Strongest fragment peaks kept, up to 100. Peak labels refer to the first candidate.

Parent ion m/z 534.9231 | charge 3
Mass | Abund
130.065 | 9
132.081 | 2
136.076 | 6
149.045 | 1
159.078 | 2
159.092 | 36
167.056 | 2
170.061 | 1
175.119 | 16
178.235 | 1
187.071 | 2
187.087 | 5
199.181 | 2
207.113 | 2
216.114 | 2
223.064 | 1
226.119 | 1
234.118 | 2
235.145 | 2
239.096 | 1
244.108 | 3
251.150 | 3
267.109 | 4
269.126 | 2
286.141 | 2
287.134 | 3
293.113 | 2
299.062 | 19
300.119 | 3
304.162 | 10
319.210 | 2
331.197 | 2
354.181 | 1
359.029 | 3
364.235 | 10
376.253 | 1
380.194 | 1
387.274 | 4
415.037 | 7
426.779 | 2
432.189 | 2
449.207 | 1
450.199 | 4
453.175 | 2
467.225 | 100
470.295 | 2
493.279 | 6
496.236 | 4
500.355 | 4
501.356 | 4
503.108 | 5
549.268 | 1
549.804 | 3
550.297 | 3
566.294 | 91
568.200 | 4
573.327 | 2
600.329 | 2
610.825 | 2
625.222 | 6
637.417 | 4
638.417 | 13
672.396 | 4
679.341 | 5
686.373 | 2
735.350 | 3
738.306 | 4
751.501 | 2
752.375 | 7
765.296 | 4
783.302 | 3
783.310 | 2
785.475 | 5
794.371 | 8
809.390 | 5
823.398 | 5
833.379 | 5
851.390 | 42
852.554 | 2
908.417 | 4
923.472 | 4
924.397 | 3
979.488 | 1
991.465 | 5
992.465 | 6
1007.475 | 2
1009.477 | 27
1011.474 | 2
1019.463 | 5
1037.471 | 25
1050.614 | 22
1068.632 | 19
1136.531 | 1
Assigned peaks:
* 175.119 = y1 +R
* 304.162 = y2 +E
* 467.225 = y3 +Y
* 234.118 = y3^2
* 566.294 = y4 +V
* 752.375 = y5 +W
* 809.390 = y6 +G
* 364.235 = b3 +LLH
* 493.279 = b4 +E
* 550.297 = b5 +G
* 679.341 = b6 +E
* 794.371 = b7 +D
* 851.390 = b8 +G
* 1037.471 = b9 +W
* 1136.531 = b10 +V
* 287.134 = y2-17
* 450.199 = y3-17
* 549.268 = y4-17
* 735.350 = y5-17
* 833.379 = b8-18
* 1019.463 = b9-18
* 199.181 = a2
* 823.398 = a8
* 1009.477 = a9
* 159.078 = EG-28 internal
* 187.071 = EG internal
* 216.114 = GW-28 internal
* 244.108 = GW internal
* 251.150 = LH internal
* 267.109 = HE internal
* 293.113 = YE internal
* 380.194 = LHE internal
* 453.175 = HEGE internal
* 136.076 = Imm-Y
* 159.092 = Imm-W
Top hit: LLHEGEDGWVYER
Reliability: near certain
Formula: C72H103N19O23 | Precursor error: +0.0 ppm | Residues the ladder does not order: L1-H3

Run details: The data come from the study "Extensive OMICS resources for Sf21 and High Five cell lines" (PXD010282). The study covers Spodoptera frugiperda and Trichoplusia ni. Conditions of this sample: strain: High Five; material: cells; extract: tryptic peptides, high pH reversed-phase prefractionated; method: MaxQuant Andromeda peak list, HCD FTMS. enzyme=trypsin. Note that fragments of known charge are reported as if singly charged.